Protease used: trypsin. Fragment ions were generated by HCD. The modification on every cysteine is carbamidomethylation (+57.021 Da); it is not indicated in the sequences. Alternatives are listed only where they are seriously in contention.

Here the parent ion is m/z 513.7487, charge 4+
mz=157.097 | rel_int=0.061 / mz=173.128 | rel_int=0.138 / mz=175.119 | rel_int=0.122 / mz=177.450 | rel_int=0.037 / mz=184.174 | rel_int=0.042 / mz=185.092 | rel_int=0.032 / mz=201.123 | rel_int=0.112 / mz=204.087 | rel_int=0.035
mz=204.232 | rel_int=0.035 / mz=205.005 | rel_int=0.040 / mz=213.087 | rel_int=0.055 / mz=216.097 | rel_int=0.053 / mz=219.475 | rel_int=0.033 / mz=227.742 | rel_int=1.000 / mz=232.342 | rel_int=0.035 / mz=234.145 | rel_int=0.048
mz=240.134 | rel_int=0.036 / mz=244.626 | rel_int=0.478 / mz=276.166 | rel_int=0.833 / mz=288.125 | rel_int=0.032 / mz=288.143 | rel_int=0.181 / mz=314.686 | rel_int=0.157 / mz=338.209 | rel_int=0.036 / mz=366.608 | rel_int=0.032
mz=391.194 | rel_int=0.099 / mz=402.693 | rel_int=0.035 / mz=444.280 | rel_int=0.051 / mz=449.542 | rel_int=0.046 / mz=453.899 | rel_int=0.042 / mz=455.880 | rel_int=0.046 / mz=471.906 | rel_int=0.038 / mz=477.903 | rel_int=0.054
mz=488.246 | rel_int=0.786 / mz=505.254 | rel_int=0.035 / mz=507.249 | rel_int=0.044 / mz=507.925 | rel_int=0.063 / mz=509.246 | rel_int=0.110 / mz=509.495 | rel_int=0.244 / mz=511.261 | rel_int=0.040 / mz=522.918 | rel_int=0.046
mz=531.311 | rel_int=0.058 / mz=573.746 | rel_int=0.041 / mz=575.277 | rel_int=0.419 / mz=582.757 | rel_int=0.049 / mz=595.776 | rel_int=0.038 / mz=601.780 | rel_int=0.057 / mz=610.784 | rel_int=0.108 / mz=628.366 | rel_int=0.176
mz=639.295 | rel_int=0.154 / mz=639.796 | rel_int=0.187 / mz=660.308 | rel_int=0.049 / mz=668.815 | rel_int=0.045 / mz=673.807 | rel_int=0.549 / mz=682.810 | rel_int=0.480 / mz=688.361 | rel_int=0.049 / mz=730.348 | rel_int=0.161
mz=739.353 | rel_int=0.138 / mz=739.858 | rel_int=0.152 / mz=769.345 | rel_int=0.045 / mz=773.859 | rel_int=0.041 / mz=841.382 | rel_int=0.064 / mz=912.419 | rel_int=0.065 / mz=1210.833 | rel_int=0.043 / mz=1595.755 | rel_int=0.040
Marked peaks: 276.166 y2; 488.246 y4; 673.807 b14-H2O²⁺; 682.810 b14²⁺; 244.626 y4²⁺; 575.277 y5; 509.495 parent-NH3⁴⁺; 639.796 b13²⁺+i; 288.143 y5²⁺; 730.348 b15-H2O²⁺; 639.295 b13²⁺; 739.858 b15²⁺+i; 173.128 a2; 739.353 b15²⁺; 175.119 y1; 201.123 b2; 509.246 parent-H2O⁴⁺; 610.784 b12²⁺; 391.194 y3; 157.097 internal-SP-CO; 601.780 b12-H2O²⁺; 213.087 internal-PD; 216.097 internal-SQ; 688.361 y6; 769.345 y15²⁺; 773.859 b16-H2O²⁺; 185.092 internal-SP
ID: LSQSVHHGASSEGSLSPDTR
Confidence: 99%
Calculated monoisotopic mass: 2050.9668 Da
Mass error: -0.5 ppm
Explained intensity: 68%
Observed mass: 2050.966 Da
Probably co-isolated: KPGNNEGSGAPSPLSK (3+), giving 234.145 y2; 444.280 y4; 511.261 b5; 531.311 y5; 628.366 y6; 841.382 b9; 912.419 b10